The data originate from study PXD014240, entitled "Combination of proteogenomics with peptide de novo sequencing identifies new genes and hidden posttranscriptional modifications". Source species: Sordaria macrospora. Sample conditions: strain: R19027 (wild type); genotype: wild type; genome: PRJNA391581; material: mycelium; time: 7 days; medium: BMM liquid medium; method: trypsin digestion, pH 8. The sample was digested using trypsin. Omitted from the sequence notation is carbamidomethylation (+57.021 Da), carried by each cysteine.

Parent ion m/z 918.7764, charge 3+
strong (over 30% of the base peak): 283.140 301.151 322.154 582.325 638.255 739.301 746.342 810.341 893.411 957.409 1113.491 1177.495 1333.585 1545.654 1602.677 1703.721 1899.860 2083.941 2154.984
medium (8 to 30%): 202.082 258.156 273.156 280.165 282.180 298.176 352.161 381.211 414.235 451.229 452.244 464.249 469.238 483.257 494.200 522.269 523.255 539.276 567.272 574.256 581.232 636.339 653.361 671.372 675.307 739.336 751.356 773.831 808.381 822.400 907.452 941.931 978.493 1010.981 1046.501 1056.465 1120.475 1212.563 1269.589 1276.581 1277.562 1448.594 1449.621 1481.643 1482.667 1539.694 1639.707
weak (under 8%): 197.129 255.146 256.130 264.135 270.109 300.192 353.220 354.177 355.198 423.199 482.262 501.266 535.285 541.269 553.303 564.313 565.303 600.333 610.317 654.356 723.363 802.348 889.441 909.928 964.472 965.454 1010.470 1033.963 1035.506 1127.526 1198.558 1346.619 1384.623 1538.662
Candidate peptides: {"NSVISVAPSPVTGPN(+0.98)GVGYFATGSGDM(+15.99)R": "98%"}
Mods: deamidation on N15 and oxidation on M27
Molecular formula: C118H184N32O42S
Calculated monoisotopic mass: 2753.2967 Da
Mass error: +3.9 ppm
Share of listed intensity explained: 72%
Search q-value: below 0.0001
Precursor neutral mass: 2753.307 Da
Stretches of unproven order: N1-S2, P8-S9, P10-V11, G16-V17, G25-D26, M27-R28
Fragment matches: 197.129 = int. PV; 202.082 = b(2); 256.130 = int. APS; 258.156 = y(2)-64; 270.109 = int. GPN(+0.98); 273.156 = a(3); 280.165 = int. PVT-18; 282.180 = int. SVI-18; 283.140 = b(3)-18; 298.176 = int. PVT; 300.192 = int. SVI; 301.151 = b(3); 322.154 = y(2); 355.198 = int. SVAP; 381.211 = int. PSPV; 414.235 = b(4); 482.262 = int. PSPVT; 483.257 = b(5)-18; 494.200 = y(4); 501.266 = b(5); 574.256 = y(6)-64; 581.232 = y(5); 582.325 = b(6)-18; 600.333 = b(6); 638.255 = y(6); 653.361 = b(7)-18; 671.372 = b(7); 675.307 = y(7)-64; 739.301 = y(7); 746.342 = y(8)-64; 810.341 = y(8); 893.411 = y(9)-64; 957.409 = y(9); 1033.963 = y(21)-17(2+); 1113.491 = y(11)-64; 1120.475 = y(10); 1127.526 = y(23)(2+); 1177.495 = y(11); 1212.563 = y(12)-64; 1269.589 = y(13)-64; 1333.585 = y(13); 1448.594 = y(14); 1545.654 = y(15); 1602.677 = y(16); 1703.721 = y(17); 1899.860 = y(19); 2083.941 = y(21); 2154.984 = y(22)